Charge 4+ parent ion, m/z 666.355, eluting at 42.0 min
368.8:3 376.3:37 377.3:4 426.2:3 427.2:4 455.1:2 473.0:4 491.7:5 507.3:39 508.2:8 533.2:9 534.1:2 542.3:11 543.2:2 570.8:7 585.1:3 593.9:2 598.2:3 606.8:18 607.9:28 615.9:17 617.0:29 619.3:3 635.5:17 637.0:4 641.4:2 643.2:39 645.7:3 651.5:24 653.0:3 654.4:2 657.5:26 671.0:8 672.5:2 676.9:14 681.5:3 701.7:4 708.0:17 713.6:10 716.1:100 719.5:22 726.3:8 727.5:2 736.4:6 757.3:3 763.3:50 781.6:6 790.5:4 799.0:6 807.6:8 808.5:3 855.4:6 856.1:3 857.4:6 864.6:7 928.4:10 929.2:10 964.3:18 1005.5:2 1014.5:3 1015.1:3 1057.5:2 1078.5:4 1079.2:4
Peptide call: (tmt)-MHILEETFAEPSLQATQMK(tmt) - almost certain
Modified residues: a TMT 6/10/11-plex tag on the N-terminus and a TMT 6/10/11-plex tag on K19 | Theoretical neutral mass: 2661.3912 Da | Explained intensity: 57% | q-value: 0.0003 | Taxon: Homo sapiens | Precursor neutral mass: 2661.391 Da | Order not shown by the fragments: M1-T7, P11-L13
Marked peaks: y1 376.3 | y1 13C 377.3 | y2 507.3 | y2 13C 508.2 | b7(2+) 542.3 | y9-H2O(2+) 607.9 | b8(2+) 615.9 | y9(2+) 617.0 | y3 635.5 | b9(2+) 651.5 | y10(2+) 681.5 | y11-H2O(2+) 708.0 | b10(2+) 716.1 | y4-NH3 719.5 | y4 736.4 | y5 807.6 | y5 13C 808.5 | b13(2+) 864.6 | b14(2+) 928.4 | b15(2+) 964.3

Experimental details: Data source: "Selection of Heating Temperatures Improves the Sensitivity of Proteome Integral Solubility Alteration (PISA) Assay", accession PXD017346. Source organism: Homo sapiens. Protein digestion was performed with trypsin. Acquisition details: instrument Orbitrap Fusion, fragmentation CID. Fragments were measured at unit resolution, so match them within 0.5 m/z.